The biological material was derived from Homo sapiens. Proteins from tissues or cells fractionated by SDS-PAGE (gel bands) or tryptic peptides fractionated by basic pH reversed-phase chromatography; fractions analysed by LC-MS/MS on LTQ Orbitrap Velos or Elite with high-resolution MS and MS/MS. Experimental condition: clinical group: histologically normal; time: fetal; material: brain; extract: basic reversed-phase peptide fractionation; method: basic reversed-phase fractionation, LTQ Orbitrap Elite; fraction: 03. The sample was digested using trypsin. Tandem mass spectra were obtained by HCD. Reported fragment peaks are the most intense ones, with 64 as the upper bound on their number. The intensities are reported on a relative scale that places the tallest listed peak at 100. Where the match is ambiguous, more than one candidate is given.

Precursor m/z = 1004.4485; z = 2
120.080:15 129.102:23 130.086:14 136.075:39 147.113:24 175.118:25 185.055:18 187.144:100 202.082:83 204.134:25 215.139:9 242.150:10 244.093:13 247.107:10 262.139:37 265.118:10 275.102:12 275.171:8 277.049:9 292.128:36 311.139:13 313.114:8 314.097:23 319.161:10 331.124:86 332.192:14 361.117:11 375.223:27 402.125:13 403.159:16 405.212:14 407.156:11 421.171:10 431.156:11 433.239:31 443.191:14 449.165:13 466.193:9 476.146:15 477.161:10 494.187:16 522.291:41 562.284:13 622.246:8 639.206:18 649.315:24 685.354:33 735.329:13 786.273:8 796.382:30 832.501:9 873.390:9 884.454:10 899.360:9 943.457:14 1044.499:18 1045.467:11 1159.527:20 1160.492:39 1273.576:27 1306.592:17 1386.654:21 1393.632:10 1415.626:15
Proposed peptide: SNEYQLIDC(+57.02)AQ(+0.98)YFLDK (prob. 0.90)
Mods: carbamidomethylation on C9 and deamidation on Q11 | Monoisotopic mass: 2006.8932 Da | Precursor mass error: -5.3 ppm | Share of listed intensity explained: 61% | Bonds covered: 12 of 15 | Observed mass: 2006.882 Da | Order not fixed by the main ion series: S1-N2, C9-Q11
What each peak is: 331.124 = b_3; 202.082 = b_2; 522.291 = y_4; 136.075 = imm(Y); 1160.492 = y_9; 262.139 = y_2; 292.128 = int YQ; 685.354 = y_5; 796.382 = y_6-H2O; 375.223 = y_3; 1273.576 = y_10; 147.113 = y_1; 129.102 = y_1-H2O; 314.097 = b_3-NH3; 1386.654 = y_11; 185.055 = b_2-NH3; 494.187 = b_4; 403.159 = int EYQ-H2O; 120.080 = imm(F); 476.146 = int DC(+57.02)AQ(+0.98); 130.086 = y_1-NH3; 405.212 = int YQL; 735.329 = b_6; 311.139 = int YF; 244.093 = int NE; 361.117 = int C(+57.02)AQ(+0.98); 407.156 = int NEY; 1045.467 = y_8; 421.171 = int EYQ; 242.150 = int QL; 477.161 = b_4-NH3; 466.193 = a_4; 313.114 = b_3-H2O; 622.246 = b_5